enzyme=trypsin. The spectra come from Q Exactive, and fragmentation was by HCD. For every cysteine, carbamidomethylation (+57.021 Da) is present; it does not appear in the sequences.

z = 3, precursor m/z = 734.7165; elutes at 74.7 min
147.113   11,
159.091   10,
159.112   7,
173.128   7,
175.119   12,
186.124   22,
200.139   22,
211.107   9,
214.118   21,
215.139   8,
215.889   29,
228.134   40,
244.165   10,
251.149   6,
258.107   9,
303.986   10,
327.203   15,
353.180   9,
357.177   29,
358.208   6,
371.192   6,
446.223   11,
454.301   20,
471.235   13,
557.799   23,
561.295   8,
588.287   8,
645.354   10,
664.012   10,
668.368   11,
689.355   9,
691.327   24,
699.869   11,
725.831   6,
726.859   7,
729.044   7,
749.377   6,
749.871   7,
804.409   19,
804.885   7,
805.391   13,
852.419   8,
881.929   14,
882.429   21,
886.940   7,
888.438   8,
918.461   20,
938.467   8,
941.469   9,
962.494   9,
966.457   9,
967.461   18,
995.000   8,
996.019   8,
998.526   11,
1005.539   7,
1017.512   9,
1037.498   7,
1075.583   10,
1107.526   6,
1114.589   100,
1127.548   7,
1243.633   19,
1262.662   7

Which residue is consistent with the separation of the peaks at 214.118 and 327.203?
Peak-to-peak difference 113.085; matches leucine or isoleucine (L/I), residue mass 113.084.

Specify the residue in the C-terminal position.
Lysine, symbol K.

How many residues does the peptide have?
20 residues in total.

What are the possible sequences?
NVLLHQAGEIWHISASPSDK (very high, 99%)

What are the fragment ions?
147.11 = y1+ | 446.22 = y4+ | 691.33 = y7+ | 804.41 = y8+ | 941.47 = y9+ | 471.24 = y9++ | 1127.55 = y10+ | 749.38 = y14++ | 881.93 = y16++ | 938.47 = y17++ | 995.00 = y18++ | 214.12 = b2+ | 327.20 = b3+ | 962.49 = b9+ | 1075.58 = b10+ | 699.87 = b12++ | 804.89 = y15-NH3++ | 186.12 = a2+ | 729.04 = precursor-NH3+++ | 258.11 = internal AGE | 371.19 = internal AGEI | 159.09 = immonium W | 805.39 = y15-NH3++ iso1 | 882.43 = y16++ iso1

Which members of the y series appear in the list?
y1, y4, y7, y8, y9, y10, y14, y16, y17 and y18.